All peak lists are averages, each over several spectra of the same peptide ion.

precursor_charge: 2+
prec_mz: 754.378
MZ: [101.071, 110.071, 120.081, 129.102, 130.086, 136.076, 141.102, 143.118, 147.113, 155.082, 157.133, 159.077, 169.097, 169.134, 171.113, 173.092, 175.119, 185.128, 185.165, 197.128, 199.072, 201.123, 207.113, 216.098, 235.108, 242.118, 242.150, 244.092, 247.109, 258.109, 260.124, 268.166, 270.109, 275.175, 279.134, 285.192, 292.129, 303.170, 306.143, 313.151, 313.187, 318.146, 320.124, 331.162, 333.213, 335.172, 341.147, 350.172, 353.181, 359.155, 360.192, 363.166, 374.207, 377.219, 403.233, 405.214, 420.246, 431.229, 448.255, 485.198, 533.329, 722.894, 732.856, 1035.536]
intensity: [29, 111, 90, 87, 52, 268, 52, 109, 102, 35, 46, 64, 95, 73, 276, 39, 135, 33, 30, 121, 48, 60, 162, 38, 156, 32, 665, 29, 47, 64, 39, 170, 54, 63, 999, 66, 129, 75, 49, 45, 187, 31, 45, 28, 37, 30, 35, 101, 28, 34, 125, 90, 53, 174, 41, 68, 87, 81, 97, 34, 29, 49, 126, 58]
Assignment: TN[Deamidated]AALDTAN[Deamidated]TISSVK (0.90)
Modified residues: deamidation on N2 and deamidation on N9 | Chemical formula: C62H106N16O27 | Calculated mass: 1506.7413 Da | Matched intensity: 10% | Bond coverage: 5 of 14 | Source protein: Chaperone protein HscA (hscA, P0A6Z1) | Organism: Escherichia coli | Order taken from the database: T1-A4, L5-T10, S13-V14
Identified fragments: y(1) +K 147.113; y(3) +SV 333.213; y(4) +S 420.246; y(5) +I 533.329; b(4) 359.155; y(1)-H2O 129.102; y(1)-NH3 130.086; b(2)-H2O 199.072; b(3)-H2O 270.109; b(4)-H2O 341.147; a(3) 260.124; a(4) 331.162

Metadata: The sample was taken from Escherichia coli. Peptides were fragmented with HCD.